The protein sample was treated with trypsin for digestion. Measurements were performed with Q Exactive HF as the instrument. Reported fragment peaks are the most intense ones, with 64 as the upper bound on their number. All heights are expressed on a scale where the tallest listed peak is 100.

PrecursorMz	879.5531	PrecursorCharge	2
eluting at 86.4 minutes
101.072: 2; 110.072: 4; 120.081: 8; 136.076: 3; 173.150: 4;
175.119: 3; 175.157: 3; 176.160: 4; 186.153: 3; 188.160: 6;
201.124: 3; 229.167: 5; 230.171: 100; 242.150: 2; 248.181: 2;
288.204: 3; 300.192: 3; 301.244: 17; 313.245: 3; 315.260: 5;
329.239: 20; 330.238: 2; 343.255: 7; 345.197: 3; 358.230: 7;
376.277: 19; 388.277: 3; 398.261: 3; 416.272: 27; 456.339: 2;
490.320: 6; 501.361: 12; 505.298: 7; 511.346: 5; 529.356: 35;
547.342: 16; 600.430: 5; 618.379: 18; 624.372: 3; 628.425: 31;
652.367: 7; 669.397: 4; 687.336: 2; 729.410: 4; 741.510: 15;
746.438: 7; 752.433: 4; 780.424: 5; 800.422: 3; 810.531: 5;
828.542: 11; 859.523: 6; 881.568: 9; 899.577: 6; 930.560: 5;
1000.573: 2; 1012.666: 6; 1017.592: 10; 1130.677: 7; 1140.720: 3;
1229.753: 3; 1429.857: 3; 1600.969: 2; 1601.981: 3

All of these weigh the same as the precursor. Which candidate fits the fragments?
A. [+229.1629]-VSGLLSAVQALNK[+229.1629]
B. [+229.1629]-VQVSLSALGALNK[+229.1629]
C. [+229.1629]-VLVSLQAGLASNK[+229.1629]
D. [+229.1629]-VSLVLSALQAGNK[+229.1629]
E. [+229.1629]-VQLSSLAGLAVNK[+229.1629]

D
For the b and y ions, the match counts are 5 for A, 4 for B, 8 for C, 20 for D and 4 for E.

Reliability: firm
Peaks accounted for: immonium Q at 101.072 | SL internal at 201.124 | intact tag at 230.171 | LQ internal at 242.150 | SLV internal at 300.192 | a1 at 301.244 | b1 at 329.239 | y1 at 376.277 | a2 at 388.277 | b2-18 at 398.261 | b2 at 416.272 | y2 at 490.320 | a3 at 501.361 | b3-18 at 511.346 | b3 at 529.356 | y3 at 547.342 | a4 at 600.430 | y4 at 618.379 | b4 at 628.425 | y5-17 at 729.410 | b5 at 741.510 | y5 at 746.438 | b6-18 at 810.531 | b6 at 828.542 | y6 at 859.523 | b7-18 at 881.568 | b7 at 899.577 | y7 at 930.560 | y8-17 at 1000.573 | b8 at 1012.666 | y8 at 1017.592 | y9 at 1130.677 | b9 at 1140.720 | y10 at 1229.753 | y12 at 1429.857